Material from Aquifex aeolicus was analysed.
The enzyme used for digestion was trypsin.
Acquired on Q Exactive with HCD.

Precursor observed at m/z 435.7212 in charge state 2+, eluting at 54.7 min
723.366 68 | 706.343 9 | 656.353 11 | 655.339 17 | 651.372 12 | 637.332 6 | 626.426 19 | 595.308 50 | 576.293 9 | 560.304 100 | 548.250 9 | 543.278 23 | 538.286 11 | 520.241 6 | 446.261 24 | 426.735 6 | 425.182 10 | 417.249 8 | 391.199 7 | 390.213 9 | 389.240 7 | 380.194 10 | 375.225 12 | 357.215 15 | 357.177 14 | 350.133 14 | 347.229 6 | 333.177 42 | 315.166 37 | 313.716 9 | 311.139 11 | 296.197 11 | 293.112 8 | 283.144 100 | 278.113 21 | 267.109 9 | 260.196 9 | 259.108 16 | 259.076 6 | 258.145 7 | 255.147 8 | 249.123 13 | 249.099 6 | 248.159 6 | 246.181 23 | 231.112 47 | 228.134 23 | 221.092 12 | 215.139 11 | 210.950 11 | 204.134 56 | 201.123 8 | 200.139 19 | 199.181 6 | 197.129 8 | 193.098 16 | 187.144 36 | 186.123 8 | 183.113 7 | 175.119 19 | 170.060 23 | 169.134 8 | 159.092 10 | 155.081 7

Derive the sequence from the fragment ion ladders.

Neutral mass 869.428 Da (precursor m/z 435.7212, 2+).

y ions, from the C-terminus, starting at water plus a proton (19.018):
y2 204.134: +185.116 = a gap that could be G + K
y3 333.177: +129.043 = E
y4 446.261: +113.084 = L/I
y5 560.304: +114.043 = N
y6 723.366: +163.062 = Y
From the final y ion to the full peptide (MH+): 147.07 = F

The b-ion series, read from the N-terminus, with a start of 1.007 (one proton):
b2 311.139: +310.132 = a gap that could be F + Y
b3 425.182: +114.043 = N

Result: FYNLE[gap 185.116], incomplete where a mass is shown. L = Leu or Ile.

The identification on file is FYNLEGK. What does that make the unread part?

GK weighs 185.116, for the gap of 185.116.
The peptide's calculated mass is 869.428 Da.

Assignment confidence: 99%
Peak labels:
186.12,y2-H2O+
200.14,internal-NL-CO
204.13,y2+
228.13,internal-NL
278.11,internal-YN
283.14,a2+
311.14,b2+
315.17,y3-H2O+
333.18,y3+
357.18,internal-NLE
391.20,internal-YNL
425.18,b3+
446.26,y4+
520.24,internal-YNLE
543.28,y5-NH3+
560.30,y5+
706.34,y6-NH3+
723.37,y6+